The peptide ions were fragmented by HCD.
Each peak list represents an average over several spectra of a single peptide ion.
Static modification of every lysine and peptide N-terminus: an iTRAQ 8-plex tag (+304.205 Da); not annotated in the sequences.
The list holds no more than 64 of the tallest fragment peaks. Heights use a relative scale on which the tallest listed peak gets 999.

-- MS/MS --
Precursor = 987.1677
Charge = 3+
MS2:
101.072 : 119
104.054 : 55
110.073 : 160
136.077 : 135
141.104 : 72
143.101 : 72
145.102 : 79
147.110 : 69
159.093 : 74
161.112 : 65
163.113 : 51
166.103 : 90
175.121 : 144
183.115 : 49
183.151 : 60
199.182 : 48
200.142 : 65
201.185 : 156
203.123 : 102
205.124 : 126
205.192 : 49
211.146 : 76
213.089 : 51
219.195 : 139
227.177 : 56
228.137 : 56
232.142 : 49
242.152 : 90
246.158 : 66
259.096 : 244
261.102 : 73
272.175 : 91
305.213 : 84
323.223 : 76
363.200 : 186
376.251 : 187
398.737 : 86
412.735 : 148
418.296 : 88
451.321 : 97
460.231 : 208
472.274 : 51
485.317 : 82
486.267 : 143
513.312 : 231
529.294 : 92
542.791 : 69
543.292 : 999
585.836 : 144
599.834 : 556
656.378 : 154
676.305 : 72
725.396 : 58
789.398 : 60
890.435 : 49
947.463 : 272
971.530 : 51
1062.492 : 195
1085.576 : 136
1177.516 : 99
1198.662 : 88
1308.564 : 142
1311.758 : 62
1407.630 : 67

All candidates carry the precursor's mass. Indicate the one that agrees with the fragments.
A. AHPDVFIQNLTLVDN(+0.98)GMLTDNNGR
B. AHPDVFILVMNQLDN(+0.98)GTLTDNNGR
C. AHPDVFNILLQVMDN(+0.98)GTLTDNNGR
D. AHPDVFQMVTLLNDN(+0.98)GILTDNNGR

Answer: C
Count the b and y ions that match: 13 for A, 17 for B, 24 for C and 12 for D.

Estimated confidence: near certain, 99%
Ions assigned: 101.072 is immonium Q | 104.054 is immonium M | 110.073 is immonium H | 175.121 is y1 | 199.182 is IL-CO internal | 200.142 is NI-CO internal | 213.089 is PD internal | 227.177 is IL internal | 228.137 is NI internal | 232.142 is y2 | 242.152 is LQ internal | 305.213 is whole tag | 363.200 is b4²⁺ | 376.251 is b1 | 412.735 is b5²⁺ | 460.231 is y4 | 485.317 is a2 | 486.267 is b6²⁺ | 513.312 is b2 | 543.292 is b7²⁺ | 599.834 is b8²⁺ | 656.378 is b9²⁺ | 676.305 is y6 | 725.396 is b4 | 789.398 is y7 | 890.435 is y8 | 947.463 is y9 | 971.530 is b6 | 1062.492 is y10 | 1085.576 is b7 | 1177.516 is y11 | 1198.662 is b8 | 1308.564 is y12 | 1311.758 is b9 | 1407.630 is y13